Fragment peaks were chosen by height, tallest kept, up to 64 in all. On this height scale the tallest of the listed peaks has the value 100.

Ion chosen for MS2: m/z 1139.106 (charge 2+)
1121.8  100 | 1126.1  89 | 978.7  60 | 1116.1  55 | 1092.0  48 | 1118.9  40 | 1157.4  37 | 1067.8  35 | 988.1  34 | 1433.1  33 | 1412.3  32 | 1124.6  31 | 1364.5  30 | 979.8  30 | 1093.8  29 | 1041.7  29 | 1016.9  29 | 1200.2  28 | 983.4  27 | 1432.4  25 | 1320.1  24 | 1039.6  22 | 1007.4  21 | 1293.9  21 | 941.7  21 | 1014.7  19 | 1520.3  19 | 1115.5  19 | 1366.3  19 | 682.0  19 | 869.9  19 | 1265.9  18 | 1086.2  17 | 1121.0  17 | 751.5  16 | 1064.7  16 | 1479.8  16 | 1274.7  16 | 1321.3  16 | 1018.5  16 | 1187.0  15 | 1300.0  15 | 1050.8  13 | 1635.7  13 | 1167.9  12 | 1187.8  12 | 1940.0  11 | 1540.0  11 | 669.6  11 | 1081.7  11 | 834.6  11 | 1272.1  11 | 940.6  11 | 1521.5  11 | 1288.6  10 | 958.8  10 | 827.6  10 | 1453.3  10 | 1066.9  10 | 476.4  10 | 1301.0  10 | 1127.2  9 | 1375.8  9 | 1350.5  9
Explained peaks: 978.7 is y8 | 1092.0 is y9 +L | 1320.1 is y11 +DL | 1433.1 is y12 +L | 1018.5 is y18²⁺ | 958.8 is b9 | 1300.0 is b12 +DLL | 827.6 is b8-H2O | 940.6 is b9-H2O | 1187.0 is b11 or y10-H2O | 979.8 is y8 isotope | 1301.0 is b12 isotope
Shortlist:
1. LESDDTALLDLLPFLEFVAR | 90%
Modifications: none
Calculated mass: 2276.1940 Da
Share of listed intensity explained: 19%
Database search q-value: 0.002
Protein match: Mitochondrial import inner membrane translocase subunit TIM50 (SELMODRAFT_124475, D8STJ3)
Neutral mass: 2276.197 Da
Stretches of unproven order: L1-E2, S3-L8, D10-L11, P13-R20

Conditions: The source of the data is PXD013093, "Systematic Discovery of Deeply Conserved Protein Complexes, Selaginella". Sample species: Selaginella moellendorffii. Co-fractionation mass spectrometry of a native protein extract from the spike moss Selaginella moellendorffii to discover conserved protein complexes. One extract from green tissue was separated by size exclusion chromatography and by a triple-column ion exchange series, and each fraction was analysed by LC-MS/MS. Recorded for this sample: run type: fraction series; material: green tissue; extract: native protein extract, size exclusion chromatography; fraction: SEC fraction 12. Digestion enzyme: trypsin. Instrument of acquisition: Orbitrap Fusion Lumos. Low-resolution MS/MS; allow 0.5 m/z on fragment masses.